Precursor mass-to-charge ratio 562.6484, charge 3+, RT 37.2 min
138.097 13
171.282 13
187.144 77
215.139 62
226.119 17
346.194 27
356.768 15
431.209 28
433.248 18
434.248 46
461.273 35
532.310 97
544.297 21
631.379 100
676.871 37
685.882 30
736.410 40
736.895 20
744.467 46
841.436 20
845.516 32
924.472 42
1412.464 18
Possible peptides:
* TLTPLDEATLVASVQK (90%)
Formula: C74H128N18O26 | Calculated monoisotopic mass: 1684.9247 Da | Mass error: -0.8 ppm | Bond coverage: 7 of 15 | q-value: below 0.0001 | Protein match: Pyruvate dehydrogenase E1 component subunit beta (pdhB, A0A0D8FUC0) | Location: 239-254 | Order not shown by the fragments: T1-L2, P4-A8, S13-K16
Peak annotations: 187.14 [a2] | 215.14 [b2] | 461.27 [y4] | 532.31 [y5] | 631.38 [y6] | 676.87 [y13-H2O^2+] | 685.88 [y13^2+] | 736.41 [y14^2+] | 744.47 [y7] | 841.44 [b8] | 845.52 [y8] | 924.47 [b9-H2O]

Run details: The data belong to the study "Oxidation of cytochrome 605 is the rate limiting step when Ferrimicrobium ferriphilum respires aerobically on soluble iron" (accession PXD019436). Sample origin: Ferrimicrobium acidiphilum DSM 19497. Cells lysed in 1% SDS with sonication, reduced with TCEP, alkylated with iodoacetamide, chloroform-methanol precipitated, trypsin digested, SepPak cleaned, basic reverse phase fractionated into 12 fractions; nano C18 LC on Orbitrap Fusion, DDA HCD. Sample details: strain: DSM 19497; material: cells. The digestion used trypsin. Spectra from Orbitrap Fusion, fragmentation method HCD.